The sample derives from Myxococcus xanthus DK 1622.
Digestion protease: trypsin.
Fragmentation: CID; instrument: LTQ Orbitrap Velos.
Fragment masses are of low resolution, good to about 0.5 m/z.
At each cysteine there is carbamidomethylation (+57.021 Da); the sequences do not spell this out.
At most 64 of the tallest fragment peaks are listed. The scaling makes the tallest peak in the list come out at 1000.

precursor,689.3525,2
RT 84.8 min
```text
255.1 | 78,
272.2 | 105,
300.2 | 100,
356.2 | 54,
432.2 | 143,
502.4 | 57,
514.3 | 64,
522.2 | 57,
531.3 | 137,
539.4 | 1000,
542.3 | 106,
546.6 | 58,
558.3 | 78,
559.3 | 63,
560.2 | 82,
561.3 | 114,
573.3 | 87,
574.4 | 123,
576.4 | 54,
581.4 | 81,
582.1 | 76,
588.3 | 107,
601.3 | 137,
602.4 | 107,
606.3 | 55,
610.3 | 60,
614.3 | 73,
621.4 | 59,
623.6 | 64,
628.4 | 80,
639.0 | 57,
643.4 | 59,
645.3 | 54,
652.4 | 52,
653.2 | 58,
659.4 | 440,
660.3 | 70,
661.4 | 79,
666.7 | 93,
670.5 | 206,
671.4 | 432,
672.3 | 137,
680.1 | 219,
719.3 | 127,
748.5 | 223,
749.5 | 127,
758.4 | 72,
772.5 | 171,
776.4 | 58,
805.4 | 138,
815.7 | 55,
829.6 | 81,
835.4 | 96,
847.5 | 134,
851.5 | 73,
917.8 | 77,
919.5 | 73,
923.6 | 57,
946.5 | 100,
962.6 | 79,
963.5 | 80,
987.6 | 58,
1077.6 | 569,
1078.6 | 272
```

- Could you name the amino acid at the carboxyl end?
  That is arginine (R).

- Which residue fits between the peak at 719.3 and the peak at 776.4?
  Taking the difference yields 57.1, in agreement with glycine (G), residue mass 57.0.

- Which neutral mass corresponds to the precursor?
  Take the m/z, subtract 1.00728, multiply what remains by 2, and you get 1376.690 Da.

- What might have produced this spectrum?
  {"ELTDFLGAVEQR": "99%"}

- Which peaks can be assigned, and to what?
  432.2 (y3) | 514.3 (y4-NH3) | 531.3 (y4) | 588.3 (b5-H2O) | 602.4 (y5) | 606.3 (b5) | 659.4 (y6) | 660.3 (y6 13C) | 719.3 (b6) | 758.4 (b7-H2O) | 772.5 (y7) | 776.4 (b7) | 847.5 (b8) | 919.5 (y8) | 946.5 (b9)

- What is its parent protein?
  Polyprenyl synthase family protein (MXAN_3678, Q1D658), residues 6 to 17.

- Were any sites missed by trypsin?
  Zero missed sites.

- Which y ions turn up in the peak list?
  y3, y4, y5, y6, y7 and y8.